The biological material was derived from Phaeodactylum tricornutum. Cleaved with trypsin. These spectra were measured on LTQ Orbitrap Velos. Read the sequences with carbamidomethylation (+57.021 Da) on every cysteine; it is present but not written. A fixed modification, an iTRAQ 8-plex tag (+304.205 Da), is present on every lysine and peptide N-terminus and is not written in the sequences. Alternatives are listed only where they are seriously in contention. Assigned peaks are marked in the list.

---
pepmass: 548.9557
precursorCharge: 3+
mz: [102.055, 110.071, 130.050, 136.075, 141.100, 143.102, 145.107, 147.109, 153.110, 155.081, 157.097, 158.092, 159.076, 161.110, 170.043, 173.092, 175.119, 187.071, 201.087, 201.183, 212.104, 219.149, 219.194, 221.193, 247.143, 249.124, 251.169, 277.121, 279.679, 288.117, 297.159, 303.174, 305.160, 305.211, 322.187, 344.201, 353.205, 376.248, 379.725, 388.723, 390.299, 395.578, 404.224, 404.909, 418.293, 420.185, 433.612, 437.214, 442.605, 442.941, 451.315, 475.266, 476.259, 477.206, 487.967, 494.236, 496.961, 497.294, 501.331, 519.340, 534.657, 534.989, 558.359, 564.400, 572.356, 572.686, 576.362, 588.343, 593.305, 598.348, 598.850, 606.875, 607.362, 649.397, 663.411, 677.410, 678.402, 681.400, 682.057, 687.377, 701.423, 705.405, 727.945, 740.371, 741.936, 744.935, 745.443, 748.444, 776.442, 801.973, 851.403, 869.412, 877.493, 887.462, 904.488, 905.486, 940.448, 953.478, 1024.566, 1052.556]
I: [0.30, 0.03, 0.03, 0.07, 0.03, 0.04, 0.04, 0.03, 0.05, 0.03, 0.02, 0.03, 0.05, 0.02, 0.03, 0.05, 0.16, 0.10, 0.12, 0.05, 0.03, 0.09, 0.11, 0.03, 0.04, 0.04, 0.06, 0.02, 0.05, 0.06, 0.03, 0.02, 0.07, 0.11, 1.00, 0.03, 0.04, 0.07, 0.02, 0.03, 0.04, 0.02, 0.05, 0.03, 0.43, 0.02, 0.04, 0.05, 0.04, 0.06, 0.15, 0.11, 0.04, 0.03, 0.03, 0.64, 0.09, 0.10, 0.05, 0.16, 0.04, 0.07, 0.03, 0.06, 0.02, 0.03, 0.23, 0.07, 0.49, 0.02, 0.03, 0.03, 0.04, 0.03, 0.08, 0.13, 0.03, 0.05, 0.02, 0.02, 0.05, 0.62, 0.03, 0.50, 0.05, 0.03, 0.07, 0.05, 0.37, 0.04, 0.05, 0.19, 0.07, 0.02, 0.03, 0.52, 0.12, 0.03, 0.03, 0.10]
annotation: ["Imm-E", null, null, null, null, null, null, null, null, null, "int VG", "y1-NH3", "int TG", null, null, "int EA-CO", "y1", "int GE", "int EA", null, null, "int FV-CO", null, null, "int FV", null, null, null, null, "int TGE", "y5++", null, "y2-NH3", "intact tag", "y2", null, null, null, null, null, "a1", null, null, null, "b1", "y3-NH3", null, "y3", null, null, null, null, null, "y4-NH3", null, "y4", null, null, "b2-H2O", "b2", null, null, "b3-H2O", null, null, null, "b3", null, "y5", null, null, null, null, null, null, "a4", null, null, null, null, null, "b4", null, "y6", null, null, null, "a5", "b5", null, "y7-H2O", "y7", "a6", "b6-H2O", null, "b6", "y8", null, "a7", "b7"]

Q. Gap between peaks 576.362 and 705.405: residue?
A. The spacing of 129.043 matches glutamate (E), whose residue mass is 129.043.

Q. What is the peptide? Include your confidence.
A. LTGEAEFVGDFR (99%)

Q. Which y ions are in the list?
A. y1, y2, y3, y4, y5, y6, y7 and y8.

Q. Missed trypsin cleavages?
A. No, none.

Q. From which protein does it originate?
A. Fucoxanthin-chlorophyll a-c binding protein C, chloroplastic (FCPC, Q08586), residues 136 to 147 (not unique: other genes encoding it, 5).